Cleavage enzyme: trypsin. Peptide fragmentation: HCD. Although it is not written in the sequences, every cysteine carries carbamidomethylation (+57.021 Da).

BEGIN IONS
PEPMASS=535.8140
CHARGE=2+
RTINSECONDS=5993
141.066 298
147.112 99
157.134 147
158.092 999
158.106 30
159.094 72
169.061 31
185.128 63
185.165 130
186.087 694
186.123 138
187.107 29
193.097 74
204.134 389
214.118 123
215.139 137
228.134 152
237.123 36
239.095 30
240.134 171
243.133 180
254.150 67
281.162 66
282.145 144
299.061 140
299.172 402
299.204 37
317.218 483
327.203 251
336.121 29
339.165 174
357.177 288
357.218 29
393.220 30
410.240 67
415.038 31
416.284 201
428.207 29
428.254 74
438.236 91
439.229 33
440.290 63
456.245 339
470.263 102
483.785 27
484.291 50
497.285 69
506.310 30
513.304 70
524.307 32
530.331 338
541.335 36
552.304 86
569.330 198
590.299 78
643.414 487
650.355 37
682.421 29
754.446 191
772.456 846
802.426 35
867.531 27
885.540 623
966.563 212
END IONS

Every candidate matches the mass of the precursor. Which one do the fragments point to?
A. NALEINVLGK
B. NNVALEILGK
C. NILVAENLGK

Result: A, NALEINVLGK. The counts of b and y ions that match are 10 for A, 3 for B and 5 for C.

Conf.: 99%
Ions assigned:
- a2, 158.092
- y7, 772.456
- b2, 186.087
- y8, 885.540
- y6, 643.414
- y3, 317.218
- b3, 299.172
- y2, 204.134
- EINV internal, 456.245
- y5, 530.331
- EIN internal, 357.177
- INV internal, 327.203
- y4, 416.284
- y7-H2O, 754.446
- LE internal, 243.133
- EIN-H2O internal, 339.165
- IN internal, 228.134
- AL-CO internal, 157.134
- b3-NH3, 282.145
- y2-H2O, 186.123
- LE-CO internal, 215.139
- NV internal, 214.118
- LEIN internal, 470.263
- y1, 147.112
- y5-NH3, 513.304
- b3-H2O, 281.162
- AL internal, 185.128
- b2-NH3, 169.061
- y2-NH3, 187.107
- y8-H2O, 867.531